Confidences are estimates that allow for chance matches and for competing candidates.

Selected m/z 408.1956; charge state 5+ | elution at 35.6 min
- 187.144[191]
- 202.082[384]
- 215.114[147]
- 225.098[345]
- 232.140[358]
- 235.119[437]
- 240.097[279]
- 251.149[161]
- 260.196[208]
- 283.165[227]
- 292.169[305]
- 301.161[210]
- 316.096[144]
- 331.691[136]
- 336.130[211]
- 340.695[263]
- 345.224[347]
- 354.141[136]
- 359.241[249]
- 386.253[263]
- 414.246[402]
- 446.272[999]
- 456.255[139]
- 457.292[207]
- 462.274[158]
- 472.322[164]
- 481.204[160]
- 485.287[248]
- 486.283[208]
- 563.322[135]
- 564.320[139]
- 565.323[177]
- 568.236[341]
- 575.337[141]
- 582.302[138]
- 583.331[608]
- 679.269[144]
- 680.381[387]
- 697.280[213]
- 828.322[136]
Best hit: SNMESHLDDLNTPHTIGR 90%
Chemical formula: C83H133N27O31S | Monoisotopic mass: 2035.9382 Da | Mass error: +1.7 ppm | Explained intensity: 58% | Bond coverage: 6 of 17 | From protein: Flagellum targeting protein kharon1 (LMXM_36_5850, E9AU20) | Protein positions: 487-504 | Species: Leishmania mexicana | Residues whose order the peaks leave open: S1-N2, M3-T12, G17-R18
Assignments: 446.27 -> y4 | 583.33 -> y5 | 235.12 -> internal PH | 680.38 -> y6 | 202.08 -> b2 | 232.14 -> y2 | 345.22 -> y3 | 225.10 -> internal SH | 292.17 -> y5(2+) | 340.70 -> y6(2+) | 283.17 -> y5-H2O(2+) | 336.13 -> internal ESH-H2O | 565.32 -> y5-H2O | 251.15 -> internal HL | 481.20 -> internal HLDD | 215.11 -> y2-NH3 | 316.10 -> b3-NH3 | 354.14 -> internal ESH | 331.69 -> y6-H2O(2+)

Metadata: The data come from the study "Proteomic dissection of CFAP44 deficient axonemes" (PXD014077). Species: Leishmania mexicana MHOM/GT/2001/U1103. Cleavage enzyme: trypsin. Precursors were fragmented using HCD; instrument: Q Exactive.